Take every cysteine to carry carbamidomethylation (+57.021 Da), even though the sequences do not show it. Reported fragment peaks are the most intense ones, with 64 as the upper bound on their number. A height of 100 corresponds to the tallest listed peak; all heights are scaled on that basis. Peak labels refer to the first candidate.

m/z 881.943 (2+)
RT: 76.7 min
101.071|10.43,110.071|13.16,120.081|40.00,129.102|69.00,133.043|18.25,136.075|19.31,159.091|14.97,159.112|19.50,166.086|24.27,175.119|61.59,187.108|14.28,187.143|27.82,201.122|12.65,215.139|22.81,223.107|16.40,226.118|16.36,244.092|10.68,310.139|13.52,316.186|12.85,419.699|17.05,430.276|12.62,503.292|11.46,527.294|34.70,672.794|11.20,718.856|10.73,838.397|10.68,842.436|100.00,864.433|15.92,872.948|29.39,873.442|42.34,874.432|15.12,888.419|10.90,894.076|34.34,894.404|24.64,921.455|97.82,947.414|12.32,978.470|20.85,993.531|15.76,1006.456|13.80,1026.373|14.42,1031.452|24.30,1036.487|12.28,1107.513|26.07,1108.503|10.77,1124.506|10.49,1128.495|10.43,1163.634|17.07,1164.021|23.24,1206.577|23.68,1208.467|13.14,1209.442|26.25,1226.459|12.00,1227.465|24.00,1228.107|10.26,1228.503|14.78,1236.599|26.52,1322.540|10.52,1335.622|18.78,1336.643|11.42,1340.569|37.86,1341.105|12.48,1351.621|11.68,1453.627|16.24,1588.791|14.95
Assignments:
120.081: Imm-F
159.091: Imm-W
175.119: y1
527.294: b5
842.436: b8
864.433: y6
872.948: prec-H2O++
873.442: prec-NH3++
921.455: y7
1036.487: y8
1236.599: y10
1351.621: y11
1588.791: b14
Plausible peptides: {"LAARDTVDGWFNIER": "good, 90%"}
Molecular formula: C78H119N23O24 | Monoisotopic mass: 1761.8798 Da | Matched intensity: 36% | Bond coverage: 6 of 14 | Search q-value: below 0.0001 | Order not shown by the fragments: L1-R4, T6-V7, W10-E14

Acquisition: Sample conditions: material: tempeh; extract: SDS lysate, S-Trap tryptic peptides. The sample was digested using trypsin. These are HCD spectra acquired on Orbitrap Exploris 480.